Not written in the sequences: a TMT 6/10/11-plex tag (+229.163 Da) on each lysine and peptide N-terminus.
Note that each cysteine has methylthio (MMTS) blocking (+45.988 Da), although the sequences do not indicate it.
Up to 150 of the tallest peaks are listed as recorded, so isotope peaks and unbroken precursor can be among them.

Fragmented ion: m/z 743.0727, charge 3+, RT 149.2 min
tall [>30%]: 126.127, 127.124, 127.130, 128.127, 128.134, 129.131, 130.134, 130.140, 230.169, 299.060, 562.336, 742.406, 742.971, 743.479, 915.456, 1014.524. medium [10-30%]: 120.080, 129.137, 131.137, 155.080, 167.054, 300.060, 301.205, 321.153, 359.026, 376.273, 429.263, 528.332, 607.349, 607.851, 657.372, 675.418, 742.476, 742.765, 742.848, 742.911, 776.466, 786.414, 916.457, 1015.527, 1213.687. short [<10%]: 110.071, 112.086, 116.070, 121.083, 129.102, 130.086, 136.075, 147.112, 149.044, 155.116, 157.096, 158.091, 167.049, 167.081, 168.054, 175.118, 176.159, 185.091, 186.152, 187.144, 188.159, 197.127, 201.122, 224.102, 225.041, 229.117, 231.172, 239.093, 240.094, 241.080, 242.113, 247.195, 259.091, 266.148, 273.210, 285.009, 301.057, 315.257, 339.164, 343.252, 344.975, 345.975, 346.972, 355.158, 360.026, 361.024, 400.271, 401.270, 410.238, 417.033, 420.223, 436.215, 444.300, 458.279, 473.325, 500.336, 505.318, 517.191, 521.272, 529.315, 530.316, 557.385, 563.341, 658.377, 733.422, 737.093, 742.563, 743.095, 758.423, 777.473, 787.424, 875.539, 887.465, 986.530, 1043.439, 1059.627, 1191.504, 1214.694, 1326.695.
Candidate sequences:
#1 AQVEEEVPGPSVTLGEK: almost certain, 99%
Modified residues: only the fixed ones; Monoisotopic mass: 2226.2149 Da; Precursor error: -8.4 ppm; Backbone bonds with an ion: 14 of 16; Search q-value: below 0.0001; Protein match: Mediator of DNA damage checkpoint protein 1 (Mdc1, Q5U2M8); Measured neutral mass: 2226.196 Da; Order not fixed by the main ion series: P8-G9, P10-S11
Explained peaks: 126.127 [reporter ion] | 127.124 [reporter ion] | 127.130 [reporter ion] | 128.127 [reporter ion] | 128.134 [reporter ion] | 129.131 [reporter ion] | 129.137 [reporter ion] | 130.134 [reporter ion] | 130.140 [reporter ion] | 131.137 [reporter ion] | 155.080 [internal PG] | 157.096 [internal PS-CO] | 167.081 [internal PS-H2O] | 185.091 [internal PS] | 197.127 [internal VP] | 201.122 [internal VT] | 224.102 [internal GPS-H2O] | 229.117 [internal VE] | 230.169 [whole tag] | 231.172 [whole tag isotope] | 241.080 [internal EE-H2O] | 242.113 [internal GPS] | 259.091 [internal EE] | 273.210 [a1+] | 301.205 [b1+] | 339.164 [internal PGPS] | 376.273 [y1+] | 401.270 [a2+] | 429.263 [b2+] | 500.336 [a3+] | 505.318 [y2+] | 528.332 [b3+] | 562.336 [y3+] | 563.341 [y3+ isotope] | 607.349 [y10++] | 607.851 [y10++ isotope] | 657.372 [b4+] | 658.377 [b4+ isotope] | 675.418 [y4+] | 758.423 [a5+] | 776.466 [y5+] | 777.473 [y5+ isotope] | 786.414 [b5+] | 787.424 [b5+ isotope] | 875.539 [y6+] | 887.465 [a6+] | 915.456 [b6+] | 916.457 [b6+ isotope] | 986.530 [a7+] | 1014.524 [b7+] | 1015.527 [b7+ isotope] | 1059.627 [y8+] | 1213.687 [y10+] | 1214.694 [y10+ isotope]

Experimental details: The study covers Mus musculus and Rattus norvegicus. Proteins were proteolysed with trypsin. Data acquired on Q Exactive HF.